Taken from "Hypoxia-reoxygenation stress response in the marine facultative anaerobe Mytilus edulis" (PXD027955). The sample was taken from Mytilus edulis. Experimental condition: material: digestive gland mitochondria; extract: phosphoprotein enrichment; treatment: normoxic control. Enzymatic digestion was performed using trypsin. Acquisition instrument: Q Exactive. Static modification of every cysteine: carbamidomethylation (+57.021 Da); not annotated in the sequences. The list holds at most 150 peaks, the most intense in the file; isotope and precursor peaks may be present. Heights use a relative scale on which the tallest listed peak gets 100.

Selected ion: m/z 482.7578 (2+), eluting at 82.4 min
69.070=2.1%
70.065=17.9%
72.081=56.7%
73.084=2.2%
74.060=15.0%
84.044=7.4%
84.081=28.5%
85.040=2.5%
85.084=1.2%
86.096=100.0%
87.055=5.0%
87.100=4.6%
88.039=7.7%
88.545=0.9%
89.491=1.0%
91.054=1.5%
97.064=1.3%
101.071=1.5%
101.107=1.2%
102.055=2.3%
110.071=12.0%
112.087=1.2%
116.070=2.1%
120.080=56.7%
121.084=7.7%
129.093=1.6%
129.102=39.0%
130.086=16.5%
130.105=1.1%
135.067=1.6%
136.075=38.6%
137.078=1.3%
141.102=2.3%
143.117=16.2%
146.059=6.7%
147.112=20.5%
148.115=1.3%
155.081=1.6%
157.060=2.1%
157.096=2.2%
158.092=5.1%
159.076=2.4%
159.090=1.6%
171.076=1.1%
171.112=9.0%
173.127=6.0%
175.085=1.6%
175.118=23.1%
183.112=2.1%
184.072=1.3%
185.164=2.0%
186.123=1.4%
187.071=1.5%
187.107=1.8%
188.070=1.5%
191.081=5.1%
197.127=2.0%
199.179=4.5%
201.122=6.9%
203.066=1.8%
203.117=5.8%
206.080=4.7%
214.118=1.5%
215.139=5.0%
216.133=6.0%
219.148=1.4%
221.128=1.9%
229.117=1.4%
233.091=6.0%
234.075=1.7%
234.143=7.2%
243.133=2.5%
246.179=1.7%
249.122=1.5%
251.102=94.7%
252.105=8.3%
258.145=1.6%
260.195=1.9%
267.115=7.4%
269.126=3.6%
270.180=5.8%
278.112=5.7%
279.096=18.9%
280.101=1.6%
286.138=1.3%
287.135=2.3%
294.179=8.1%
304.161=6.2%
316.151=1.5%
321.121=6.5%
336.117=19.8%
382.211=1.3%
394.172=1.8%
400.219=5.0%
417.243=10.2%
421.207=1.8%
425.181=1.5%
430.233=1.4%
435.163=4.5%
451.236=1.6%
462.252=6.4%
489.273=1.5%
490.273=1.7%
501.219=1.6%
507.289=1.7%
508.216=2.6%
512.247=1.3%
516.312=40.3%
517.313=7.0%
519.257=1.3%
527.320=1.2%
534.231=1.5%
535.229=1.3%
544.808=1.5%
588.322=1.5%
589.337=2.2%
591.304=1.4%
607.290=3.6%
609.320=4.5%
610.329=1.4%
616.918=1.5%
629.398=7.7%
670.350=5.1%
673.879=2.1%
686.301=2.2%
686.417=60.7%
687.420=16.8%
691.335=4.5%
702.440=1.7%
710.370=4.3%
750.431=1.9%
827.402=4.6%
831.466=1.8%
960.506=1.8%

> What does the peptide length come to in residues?
A total of 8 residues.

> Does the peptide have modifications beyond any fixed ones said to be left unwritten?
Negative.

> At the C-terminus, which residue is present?
That is arginine (R).

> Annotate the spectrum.
86.096,immonium L/I
251.102,a2
686.417,y6
72.081,immonium V
516.312,y4
136.075,immonium Y
175.118,y1
336.117,b3
279.096,b2
687.420,y6 isotope
143.117,internal GI-CO
417.243,y3
171.112,internal GI
252.105,a2 isotope
629.398,y5
88.039,a1
84.044,immonium E-H2O
517.313,y4 isotope
304.161,y2
270.180,internal GIV
158.092,y1-NH3
400.219,y3-NH3
215.139,internal LE-CO
87.100,immonium L/I isotope
243.133,internal LE
287.135,y2-NH3
102.055,immonium E
73.084,immonium V isotope
831.466,y7-H2O
280.101,b2 isotope
137.078,immonium Y isotope
112.087,immonium R-NH3

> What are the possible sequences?
DYGIVLER
Certainty: 99%

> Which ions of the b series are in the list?
b2 and b3.